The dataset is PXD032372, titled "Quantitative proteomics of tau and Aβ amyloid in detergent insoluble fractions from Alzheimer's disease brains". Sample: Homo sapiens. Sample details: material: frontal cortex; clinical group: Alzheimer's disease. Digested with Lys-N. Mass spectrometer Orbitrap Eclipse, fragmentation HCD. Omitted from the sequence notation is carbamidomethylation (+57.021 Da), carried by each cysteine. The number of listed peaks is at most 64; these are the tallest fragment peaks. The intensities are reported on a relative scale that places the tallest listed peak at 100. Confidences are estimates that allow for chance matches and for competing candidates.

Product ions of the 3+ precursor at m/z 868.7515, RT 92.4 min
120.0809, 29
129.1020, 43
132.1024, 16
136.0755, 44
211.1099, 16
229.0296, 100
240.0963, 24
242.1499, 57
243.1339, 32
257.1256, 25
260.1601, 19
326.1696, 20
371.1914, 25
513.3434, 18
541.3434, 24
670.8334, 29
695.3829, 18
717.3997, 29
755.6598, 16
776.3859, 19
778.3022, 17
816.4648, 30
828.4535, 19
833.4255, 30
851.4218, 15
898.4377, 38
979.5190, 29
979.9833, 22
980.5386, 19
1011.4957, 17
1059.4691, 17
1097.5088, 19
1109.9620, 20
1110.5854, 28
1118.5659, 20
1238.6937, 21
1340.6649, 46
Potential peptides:
1) KRGFEVVYMTEPIDEYCVQQL: 0.90
Modified residues: only the fixed ones | Chemical formula: C116H178N28O36S2 | Monoisotopic mass: 2603.2400 Da | Precursor error: -2.8 ppm | Protein match: Heat shock protein HSP 90-beta (HSP90AB1, P08238) | Protein positions: 505-525 | Taxon: Homo sapiens
Ions assigned:
y1 132.1024
y2 260.1601
b6 717.3997
b7 816.4648
b8 979.5190
b9 1110.5854
b11 1340.6649
b11 2+ 670.8334
b14 2+ 833.4255
b17 2+ 1059.4691
y2-H2O 242.1499
y2-NH3 243.1339
y3-NH3 371.1914
internal PID 326.1696
internal PIDEYC 778.3022
immonium F 120.0809
immonium Y 136.0755